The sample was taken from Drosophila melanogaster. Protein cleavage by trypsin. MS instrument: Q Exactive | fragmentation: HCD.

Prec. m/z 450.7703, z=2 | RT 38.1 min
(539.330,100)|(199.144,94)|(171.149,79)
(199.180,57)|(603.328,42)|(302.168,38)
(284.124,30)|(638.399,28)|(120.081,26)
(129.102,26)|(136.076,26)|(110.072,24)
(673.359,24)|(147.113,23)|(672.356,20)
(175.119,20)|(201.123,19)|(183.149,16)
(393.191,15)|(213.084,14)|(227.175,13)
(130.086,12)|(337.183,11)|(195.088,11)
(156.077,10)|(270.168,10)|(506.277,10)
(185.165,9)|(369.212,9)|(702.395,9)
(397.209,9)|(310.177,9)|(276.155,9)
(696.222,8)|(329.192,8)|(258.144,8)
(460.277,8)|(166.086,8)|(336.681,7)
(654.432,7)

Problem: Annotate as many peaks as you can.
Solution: 175.12 is y1 +R, 393.19 is y3 +AM[+15.9949], 506.28 is y4 +I, 603.33 is y5 +P, 302.17 is y5^2, 702.40 is y6 +V, 199.14 is b2 +VV, 329.19 is y3-CH4SO, 539.33 is y5-CH4SO, 270.17 is y5-CH4SO^2, 638.40 is y6-CH4SO, 171.15 is a2

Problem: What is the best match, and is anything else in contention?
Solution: VVVPIAM[+15.9949]R (99%)

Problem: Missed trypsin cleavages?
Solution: No, none.

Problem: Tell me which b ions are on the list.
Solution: b2.